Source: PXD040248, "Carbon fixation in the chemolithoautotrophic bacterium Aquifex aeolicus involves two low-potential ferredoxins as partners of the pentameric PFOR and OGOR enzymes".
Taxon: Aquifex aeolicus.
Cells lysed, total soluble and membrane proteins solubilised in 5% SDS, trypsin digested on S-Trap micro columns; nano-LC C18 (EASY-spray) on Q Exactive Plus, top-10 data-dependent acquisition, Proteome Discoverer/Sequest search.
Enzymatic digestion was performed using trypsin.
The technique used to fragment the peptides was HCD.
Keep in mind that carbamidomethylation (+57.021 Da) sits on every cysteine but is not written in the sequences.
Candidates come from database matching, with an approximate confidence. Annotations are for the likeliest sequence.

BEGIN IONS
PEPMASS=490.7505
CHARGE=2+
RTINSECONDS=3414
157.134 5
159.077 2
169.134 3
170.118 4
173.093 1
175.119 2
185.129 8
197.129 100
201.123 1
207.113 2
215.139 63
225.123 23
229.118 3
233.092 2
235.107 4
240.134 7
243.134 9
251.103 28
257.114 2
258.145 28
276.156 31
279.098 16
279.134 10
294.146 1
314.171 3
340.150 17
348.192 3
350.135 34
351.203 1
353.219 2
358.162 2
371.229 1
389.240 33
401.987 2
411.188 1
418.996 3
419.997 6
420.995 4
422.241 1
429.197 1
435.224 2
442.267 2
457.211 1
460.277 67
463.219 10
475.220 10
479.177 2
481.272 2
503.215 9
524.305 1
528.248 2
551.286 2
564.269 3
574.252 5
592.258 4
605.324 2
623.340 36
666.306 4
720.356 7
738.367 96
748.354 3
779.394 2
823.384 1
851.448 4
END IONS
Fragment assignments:
m/z 738.367: y(6)
m/z 460.277: y(4)
m/z 215.139: a(2)
m/z 623.340: y(5)
m/z 350.135: int. DYA
m/z 389.240: y(3)
m/z 276.156: y(2)
m/z 258.145: y(2)-H2O
m/z 251.103: int. DY-CO
m/z 225.123: b(2)-H2O
m/z 340.150: b(3)-H2O
m/z 279.098: int. DY
m/z 463.219: int. IDYA
m/z 503.215: b(4)-H2O
m/z 243.134: b(2)
m/z 185.129: int. AL
m/z 720.356: y(6)-H2O
m/z 574.252: b(5)-H2O
m/z 157.134: int. AL-CO
m/z 235.107: int. YA
m/z 592.258: b(5)
m/z 851.448: y(7)
m/z 314.171: int. ALE
m/z 348.192: int. YAL
m/z 229.118: int. ID
m/z 564.269: a(5)
m/z 207.113: int. YA-CO
m/z 442.267: y(4)-H2O
m/z 358.162: b(3)
m/z 605.324: y(5)-H2O
m/z 371.229: y(3)-H2O
m/z 201.123: int. ID-CO
Proposed peptide: EIDYALEK
Conf.: 99%
Next best: none close
Mods: none; Formula: C44H69N9O16; Precursor mass error: +0.2 ppm; Intensity explained: 75%; Source protein: Uncharacterized protein aq_250 (aq_250, O66611); Residues: 70-77; Taxon: Aquifex aeolicus